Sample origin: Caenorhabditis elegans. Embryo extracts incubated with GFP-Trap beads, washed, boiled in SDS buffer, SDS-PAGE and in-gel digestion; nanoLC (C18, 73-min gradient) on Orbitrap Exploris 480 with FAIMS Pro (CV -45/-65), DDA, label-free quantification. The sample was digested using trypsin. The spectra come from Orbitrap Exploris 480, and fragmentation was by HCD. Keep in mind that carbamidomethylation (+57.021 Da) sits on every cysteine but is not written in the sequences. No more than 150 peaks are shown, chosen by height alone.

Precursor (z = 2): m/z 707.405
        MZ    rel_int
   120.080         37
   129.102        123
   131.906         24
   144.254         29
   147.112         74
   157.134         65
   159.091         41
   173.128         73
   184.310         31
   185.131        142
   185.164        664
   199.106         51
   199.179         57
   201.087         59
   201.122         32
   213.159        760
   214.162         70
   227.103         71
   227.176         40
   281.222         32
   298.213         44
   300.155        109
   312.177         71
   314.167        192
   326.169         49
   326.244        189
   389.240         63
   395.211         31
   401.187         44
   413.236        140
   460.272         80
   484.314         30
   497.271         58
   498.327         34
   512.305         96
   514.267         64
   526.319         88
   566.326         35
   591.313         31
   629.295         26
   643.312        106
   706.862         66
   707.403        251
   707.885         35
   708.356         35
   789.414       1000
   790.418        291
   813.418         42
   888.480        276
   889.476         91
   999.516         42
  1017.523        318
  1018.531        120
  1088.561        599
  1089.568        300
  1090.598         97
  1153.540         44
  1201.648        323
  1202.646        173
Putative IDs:
1. VLIAEVPTMALEK, almost certain
Chemical formula: C64H112N14O19S | Monoisotopic mass: 1412.7949 Da | Backbone bonds with an ion: 9 of 12 | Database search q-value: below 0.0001 | Observed mass: 1412.795 Da | Residues whose order the peaks leave open: V1-L2, P7-T8, L11-E12
Assigned peaks:
| m/z | ion |
|---|---|
| 129.102 | y1-H2O+ |
| 147.112 | y1+ |
| 185.164 | a2+ |
| 199.106 | internal PT |
| 199.179 | internal LI-CO |
| 201.087 | internal AE |
| 213.159 | b2+ |
| 214.162 | b2+ isotope |
| 227.176 | internal LI |
| 298.213 | internal LIA |
| 300.155 | internal AEV |
| 314.167 | internal IAE |
| 326.169 | internal EVP |
| 326.244 | b3+ |
| 389.240 | y3+ |
| 395.211 | y7++ |
| 401.187 | internal PTMA |
| 413.236 | internal IAEV |
| 460.272 | y4+ |
| 498.327 | a5+ |
| 514.267 | internal PTMAL |
| 526.319 | b5+ |
| 591.313 | y5+ |
| 643.312 | internal PTMALE |
| 707.403 | prec++ |
| 789.414 | y7+ |
| 790.418 | y7+ isotope |
| 888.480 | y8+ |
| 889.476 | y8+ isotope |
| 999.516 | y9-H2O+ |
| 1017.523 | y9+ |
| 1018.531 | y9+ isotope |
| 1088.561 | y10+ |
| 1089.568 | y10+ isotope |
| 1201.648 | y11+ |
| 1202.646 | y11+ isotope |